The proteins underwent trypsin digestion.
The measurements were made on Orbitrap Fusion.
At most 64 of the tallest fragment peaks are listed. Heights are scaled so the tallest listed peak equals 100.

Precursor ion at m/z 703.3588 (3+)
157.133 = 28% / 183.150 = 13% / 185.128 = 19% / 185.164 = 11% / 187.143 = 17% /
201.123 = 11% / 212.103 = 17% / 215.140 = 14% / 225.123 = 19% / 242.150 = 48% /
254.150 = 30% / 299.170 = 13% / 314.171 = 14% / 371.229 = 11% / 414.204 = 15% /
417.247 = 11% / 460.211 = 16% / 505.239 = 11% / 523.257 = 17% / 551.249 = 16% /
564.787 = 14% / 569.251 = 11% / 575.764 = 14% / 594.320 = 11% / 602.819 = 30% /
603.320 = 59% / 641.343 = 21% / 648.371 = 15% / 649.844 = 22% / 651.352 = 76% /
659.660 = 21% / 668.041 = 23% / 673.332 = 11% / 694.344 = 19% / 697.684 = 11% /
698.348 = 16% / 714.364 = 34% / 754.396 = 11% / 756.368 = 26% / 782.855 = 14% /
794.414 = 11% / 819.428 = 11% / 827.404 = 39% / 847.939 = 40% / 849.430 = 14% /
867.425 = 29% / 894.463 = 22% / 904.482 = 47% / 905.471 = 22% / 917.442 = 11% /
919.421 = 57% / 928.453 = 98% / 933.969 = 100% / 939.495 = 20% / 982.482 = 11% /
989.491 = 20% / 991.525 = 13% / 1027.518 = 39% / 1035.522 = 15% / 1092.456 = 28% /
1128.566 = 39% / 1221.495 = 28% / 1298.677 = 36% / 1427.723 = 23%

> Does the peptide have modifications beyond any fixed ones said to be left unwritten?
Negative.

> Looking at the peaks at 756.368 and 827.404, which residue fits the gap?
The interval measures 71.036 and matches alanine (A), residue mass 71.037.

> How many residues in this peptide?
Residue count: 21.

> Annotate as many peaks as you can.
| m/z | ion |
|---|---|
| 417.25 | y4 |
| 641.34 | y6 +SH |
| 756.37 | y7 +D |
| 827.40 | y8 +A |
| 928.45 | y9 +T |
| 1027.52 | y10 +V |
| 1128.57 | y11 +T |
| 564.79 | y11++ |
| 1298.68 | y13 +GL |
| 649.84 | y13++ |
| 1427.72 | y14 +E |
| 714.36 | y14++ |
| 819.43 | y16++ +PI |
| 847.94 | y17++ +G |
| 933.97 | y19++ +GD |
| 242.15 | b2 +IQ |
| 299.17 | b3 +G |
| 414.20 | b4 +D |
| 867.43 | b9 |
| 989.49 | y20-NH3++ |
| 225.12 | b2-NH3 |
| 551.25 | b6-NH3 |
| 697.68 | p-NH3+++ |
| 187.14 | int(LT-CO) |
| 201.12 | int(TV) |
| 215.14 | int(LT) |
| 371.23 | int(GLTV) |

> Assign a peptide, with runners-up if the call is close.
IQGDGPIEGLTVTADSHGNVK
Est. probability: 99%

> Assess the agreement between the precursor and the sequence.
The calculated m/z equals 703.3588; accordingly, the error equals 0.0 ppm.

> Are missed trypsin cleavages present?
None were missed.

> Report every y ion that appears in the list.
y4, y6, y7, y8, y9, y10, y11, y13, y14, y16, y17 and y19.

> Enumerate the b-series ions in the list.
b2, b3, b4 and b9.